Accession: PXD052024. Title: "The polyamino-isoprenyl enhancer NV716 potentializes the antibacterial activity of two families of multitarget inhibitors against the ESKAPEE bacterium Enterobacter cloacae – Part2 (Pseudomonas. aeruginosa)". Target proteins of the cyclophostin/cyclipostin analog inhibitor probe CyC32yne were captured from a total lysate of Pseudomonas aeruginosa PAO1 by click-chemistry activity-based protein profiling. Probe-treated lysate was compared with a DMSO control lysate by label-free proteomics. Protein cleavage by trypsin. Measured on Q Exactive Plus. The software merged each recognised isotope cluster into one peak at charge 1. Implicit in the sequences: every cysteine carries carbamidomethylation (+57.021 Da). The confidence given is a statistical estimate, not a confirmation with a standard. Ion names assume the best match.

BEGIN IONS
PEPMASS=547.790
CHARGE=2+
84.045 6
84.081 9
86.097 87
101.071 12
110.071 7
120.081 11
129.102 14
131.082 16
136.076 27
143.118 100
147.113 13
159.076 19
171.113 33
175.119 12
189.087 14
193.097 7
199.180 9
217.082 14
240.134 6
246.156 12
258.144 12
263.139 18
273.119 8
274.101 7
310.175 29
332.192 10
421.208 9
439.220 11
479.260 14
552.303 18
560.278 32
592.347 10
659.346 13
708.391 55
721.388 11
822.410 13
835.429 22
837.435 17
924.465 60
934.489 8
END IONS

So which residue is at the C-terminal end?
K = lysine.

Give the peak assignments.
147.11 y1, 310.18 y2, 439.22 y3, 552.30 y4, 708.39 y6, 837.44 y7, 924.47 y8, 171.11 b2, 258.14 b3, 129.10 y1-H2O, 421.21 y3-H2O, 240.13 b3-H2O, 143.12 a2, 189.09 int. SE-CO, 217.08 int. SE, 274.10 int. SEG, 84.05 immonium E-H2O, 84.08 immonium K-NH3, 86.10 immonium L/I, 136.08 immonium Y

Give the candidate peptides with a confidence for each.
GLSEGVLEYK
ID confidence: 99%

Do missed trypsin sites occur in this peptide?
It has none.

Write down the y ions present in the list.
y1, y2, y3, y4, y6, y7 and y8.